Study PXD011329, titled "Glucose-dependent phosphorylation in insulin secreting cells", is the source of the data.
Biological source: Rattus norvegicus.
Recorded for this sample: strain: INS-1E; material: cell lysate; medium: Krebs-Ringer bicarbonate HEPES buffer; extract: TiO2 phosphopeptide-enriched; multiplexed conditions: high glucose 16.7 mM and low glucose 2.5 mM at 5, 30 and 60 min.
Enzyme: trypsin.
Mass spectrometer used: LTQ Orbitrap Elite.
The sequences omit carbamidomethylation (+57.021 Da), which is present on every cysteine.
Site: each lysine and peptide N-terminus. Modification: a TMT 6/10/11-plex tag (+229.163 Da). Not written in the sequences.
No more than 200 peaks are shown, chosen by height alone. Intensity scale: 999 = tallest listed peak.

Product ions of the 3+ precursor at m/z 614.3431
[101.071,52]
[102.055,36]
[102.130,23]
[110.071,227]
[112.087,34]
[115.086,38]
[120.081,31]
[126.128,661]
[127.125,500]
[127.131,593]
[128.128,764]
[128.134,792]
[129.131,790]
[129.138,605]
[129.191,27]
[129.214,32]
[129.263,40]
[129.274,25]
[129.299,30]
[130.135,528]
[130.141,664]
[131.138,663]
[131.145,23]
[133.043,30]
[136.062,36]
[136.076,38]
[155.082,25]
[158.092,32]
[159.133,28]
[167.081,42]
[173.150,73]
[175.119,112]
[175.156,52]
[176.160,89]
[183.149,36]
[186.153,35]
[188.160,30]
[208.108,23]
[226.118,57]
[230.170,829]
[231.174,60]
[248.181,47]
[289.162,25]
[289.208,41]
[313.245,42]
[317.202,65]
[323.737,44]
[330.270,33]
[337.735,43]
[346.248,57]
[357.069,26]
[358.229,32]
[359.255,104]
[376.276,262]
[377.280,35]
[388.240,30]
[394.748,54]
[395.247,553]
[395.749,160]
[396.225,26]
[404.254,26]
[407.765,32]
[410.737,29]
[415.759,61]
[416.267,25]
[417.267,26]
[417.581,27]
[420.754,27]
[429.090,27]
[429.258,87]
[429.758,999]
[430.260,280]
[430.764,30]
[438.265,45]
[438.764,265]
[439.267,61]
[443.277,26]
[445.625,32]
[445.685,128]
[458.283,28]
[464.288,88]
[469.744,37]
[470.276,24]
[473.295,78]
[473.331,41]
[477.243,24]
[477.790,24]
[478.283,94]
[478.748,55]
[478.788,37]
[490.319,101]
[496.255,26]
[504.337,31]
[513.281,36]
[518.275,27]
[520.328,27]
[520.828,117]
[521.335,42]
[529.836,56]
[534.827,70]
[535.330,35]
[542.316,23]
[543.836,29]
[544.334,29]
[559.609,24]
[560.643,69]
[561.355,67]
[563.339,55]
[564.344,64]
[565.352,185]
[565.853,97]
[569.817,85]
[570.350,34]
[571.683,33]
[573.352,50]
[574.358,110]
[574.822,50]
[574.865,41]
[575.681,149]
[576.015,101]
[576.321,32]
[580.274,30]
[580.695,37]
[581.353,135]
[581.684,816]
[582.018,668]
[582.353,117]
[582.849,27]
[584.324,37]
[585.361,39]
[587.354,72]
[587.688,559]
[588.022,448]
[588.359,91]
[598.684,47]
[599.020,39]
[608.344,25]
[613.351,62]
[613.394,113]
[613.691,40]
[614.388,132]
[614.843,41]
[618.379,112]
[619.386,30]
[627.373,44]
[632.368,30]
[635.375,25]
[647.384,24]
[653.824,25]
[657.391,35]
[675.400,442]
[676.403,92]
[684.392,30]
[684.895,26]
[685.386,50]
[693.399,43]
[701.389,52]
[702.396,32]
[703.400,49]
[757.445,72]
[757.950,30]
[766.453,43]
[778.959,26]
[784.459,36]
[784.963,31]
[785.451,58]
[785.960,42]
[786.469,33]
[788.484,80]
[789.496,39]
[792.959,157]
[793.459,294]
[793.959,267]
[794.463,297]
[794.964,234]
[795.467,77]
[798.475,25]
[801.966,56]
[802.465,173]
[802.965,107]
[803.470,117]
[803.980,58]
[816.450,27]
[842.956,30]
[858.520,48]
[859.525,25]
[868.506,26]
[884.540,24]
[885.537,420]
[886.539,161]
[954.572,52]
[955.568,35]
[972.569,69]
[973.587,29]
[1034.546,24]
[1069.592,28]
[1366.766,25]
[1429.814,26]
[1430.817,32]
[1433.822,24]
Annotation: 376.276 y1; 490.319 y2; 561.355 y3; 618.379 y4; 675.400 y5; 788.484 y6; 394.748 y6²⁺; 885.537 y7; 317.202 b1; 337.735 b2²⁺; 395.247 b3²⁺; 478.748 b4²⁺; 473.295 y2-NH3; 868.506 y7-NH3; 1069.592 y9-H3PO4; 429.758 b4-H3PO4²⁺; 469.744 b4-H2O²⁺; 478.283 b5-H3PO4²⁺; 534.827 b6-H3PO4²⁺; 563.339 b7-H3PO4²⁺; 627.373 b9-H3PO4²⁺; 684.392 b10-H3PO4²⁺; 289.208 a1; 581.684 precursor-H3PO4³⁺; 608.344 precursor-H2O³⁺; 396.225 int PLGGA; 230.170 tag ion; 126.128 tag reporter; 127.125 tag reporter; 127.131 tag reporter; 128.128 tag reporter; 128.134 tag reporter; 129.131 tag reporter; 129.138 tag reporter; 130.135 tag reporter; 130.141 tag reporter; 131.138 tag reporter; 131.145 tag reporter; 231.174 tag ion M+1; 377.280 y1 M+1; 395.749 b3²⁺ M+1; 430.260 b4-H3PO4²⁺ M+1; 430.764 b4-H3PO4²⁺ M+2; 478.788 b5-H3PO4²⁺ M+1; 535.330 b6-H3PO4²⁺ M+1; 582.018 precursor-H3PO4³⁺ M+1; 582.353 precursor-H3PO4³⁺ M+2; 619.386 y4 M+1; 676.403 y5 M+1; 684.895 b10-H3PO4²⁺ M+1; 886.539 y7 M+1
Assignment: SKDS[Phospho]PLGGANK (prob. 99%)
Mods: phosphorylation on S4
Matched intensity: 59%
Cleavages seen: 10 of 10
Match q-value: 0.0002
Taxon: Rattus norvegicus